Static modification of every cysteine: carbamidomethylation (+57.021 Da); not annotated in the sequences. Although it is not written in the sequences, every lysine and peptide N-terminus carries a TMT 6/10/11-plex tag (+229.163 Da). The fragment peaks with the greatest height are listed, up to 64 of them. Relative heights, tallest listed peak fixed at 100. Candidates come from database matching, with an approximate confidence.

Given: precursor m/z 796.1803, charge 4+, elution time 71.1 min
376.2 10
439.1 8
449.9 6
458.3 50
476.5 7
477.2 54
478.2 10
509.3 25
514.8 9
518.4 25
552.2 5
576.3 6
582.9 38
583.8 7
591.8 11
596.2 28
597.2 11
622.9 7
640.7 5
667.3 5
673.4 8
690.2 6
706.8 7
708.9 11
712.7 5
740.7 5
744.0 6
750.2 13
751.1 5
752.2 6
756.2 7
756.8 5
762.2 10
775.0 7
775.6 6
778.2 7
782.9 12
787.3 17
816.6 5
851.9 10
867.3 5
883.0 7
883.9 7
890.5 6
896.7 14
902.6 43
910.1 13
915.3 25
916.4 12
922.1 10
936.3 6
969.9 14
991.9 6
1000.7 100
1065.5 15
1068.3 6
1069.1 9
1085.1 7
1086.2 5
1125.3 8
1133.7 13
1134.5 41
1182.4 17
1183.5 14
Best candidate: LGPVPSATTEPAEAQSATSELPQNVTK
Reliability: 0.99
Modifications: only the fixed ones
Formula: C132[13C]8H231N33[15N]2O48
Precursor mass error: +0.0 ppm
Explained intensity: 51%
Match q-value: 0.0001
From protein: RNA-binding protein 26 (Rbm26, Q6NZN0)
Location: 645-671
Neutral mass: 3180.692 Da
Fragment assignments:
376.2 → y1
477.2 → y2
576.3 → y3
690.2 → y4
915.3 → y6
458.3 → y6++
514.8 → y7++
708.9 → y11++
816.6 → y13++
851.9 → y14++
1000.7 → y17++
1065.5 → y18++
596.2 → b4
591.8 → b10++
969.9 → b18++
1134.5 → b21++
762.2 → b6-H2O
910.1 → b17-H2O++
1182.4 → b10 or b22++
478.2 → y2 M+1
597.2 → b4 M+1

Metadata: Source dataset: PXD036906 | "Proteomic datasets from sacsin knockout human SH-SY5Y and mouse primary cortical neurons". Organism of origin: Mus musculus. The digest was prepared with trypsin. The peptide ions were fragmented by CID. Fragments were measured at unit resolution, so match them within 0.5 m/z.